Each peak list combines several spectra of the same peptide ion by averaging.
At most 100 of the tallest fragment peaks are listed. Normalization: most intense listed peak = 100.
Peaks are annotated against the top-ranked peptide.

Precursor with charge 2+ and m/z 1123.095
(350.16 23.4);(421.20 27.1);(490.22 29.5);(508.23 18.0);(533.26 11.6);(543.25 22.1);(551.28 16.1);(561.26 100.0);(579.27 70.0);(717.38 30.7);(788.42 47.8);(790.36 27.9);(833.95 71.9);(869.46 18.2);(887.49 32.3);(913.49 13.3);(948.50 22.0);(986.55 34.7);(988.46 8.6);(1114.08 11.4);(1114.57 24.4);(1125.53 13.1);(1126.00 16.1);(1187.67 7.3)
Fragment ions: y7 (717.38) | y8 (788.42) | y9 (887.49) | y10 (986.55) | y17²⁺ (833.95) | y18²⁺ (869.46) | y20²⁺ (948.50) | b3 (350.16) | b4 (421.20) | b5 (508.23) | b6 (579.27) | b8 (790.36) | b10 (988.46) | b5-H2O (490.22) | b6-H2O (561.26) | a6 (551.28) | parent-H2O²⁺ (1114.08) | parent-NH3²⁺ (1114.57)
Best match: SYVASAPNPTATVVVAGTEVGVR - 90%
Modifications: none | Elemental formula: C98H161N27O33 | Bond coverage: 10 of 22 | Residues the ladder does not order: S1-V3, P7-N8, P9-T10, A11-V13, G17-R23

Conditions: The specimen is from Zea mays. The spectra were recorded with CID fragmentation.